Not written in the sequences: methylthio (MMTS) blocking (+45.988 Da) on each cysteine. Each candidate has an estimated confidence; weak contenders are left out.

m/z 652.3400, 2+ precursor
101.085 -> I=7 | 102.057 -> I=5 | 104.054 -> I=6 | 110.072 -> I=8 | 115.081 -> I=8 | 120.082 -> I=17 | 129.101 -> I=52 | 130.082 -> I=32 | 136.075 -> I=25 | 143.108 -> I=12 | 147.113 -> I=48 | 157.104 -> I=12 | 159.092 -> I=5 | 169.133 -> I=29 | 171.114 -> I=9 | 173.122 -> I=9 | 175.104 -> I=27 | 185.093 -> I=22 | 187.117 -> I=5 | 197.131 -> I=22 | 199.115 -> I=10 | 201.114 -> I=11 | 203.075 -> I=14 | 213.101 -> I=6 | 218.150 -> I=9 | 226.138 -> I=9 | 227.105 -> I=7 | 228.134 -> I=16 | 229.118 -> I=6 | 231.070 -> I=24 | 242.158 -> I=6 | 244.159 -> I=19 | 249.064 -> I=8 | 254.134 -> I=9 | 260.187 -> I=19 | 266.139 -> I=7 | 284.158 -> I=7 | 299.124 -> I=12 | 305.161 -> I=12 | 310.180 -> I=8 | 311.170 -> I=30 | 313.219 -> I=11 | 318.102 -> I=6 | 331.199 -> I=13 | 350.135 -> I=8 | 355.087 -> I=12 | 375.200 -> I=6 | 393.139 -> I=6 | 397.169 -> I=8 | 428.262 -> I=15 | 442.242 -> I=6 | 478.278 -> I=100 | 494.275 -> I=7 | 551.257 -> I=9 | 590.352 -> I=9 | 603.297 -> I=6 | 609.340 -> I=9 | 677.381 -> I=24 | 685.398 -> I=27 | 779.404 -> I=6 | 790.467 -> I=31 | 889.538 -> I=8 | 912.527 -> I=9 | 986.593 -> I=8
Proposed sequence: DDSPVLSGTTIAK, highly likely
Modifications: none; Formula: C55H94N14O22; Monoisotopic mass: 1302.6667 Da; Precursor error: -1.0 ppm; Bonds covered: 7 of 12; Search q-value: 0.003; Taxon: Solanum tuberosum; Neutral mass: 1302.665 Da; Order not fixed by the main ion series: D1-S3, G8-I11
Interpreted peaks: 129.101 -> y1-H2O | 147.113 -> y1 | 218.150 -> y2 | 590.352 -> y6 | 677.381 -> y7 | 790.467 -> y8 | 889.538 -> y9 | 986.593 -> y10

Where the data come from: Sample species: Solanum tuberosum. Enzymatic digestion was performed using trypsin. MS used: Q Exactive.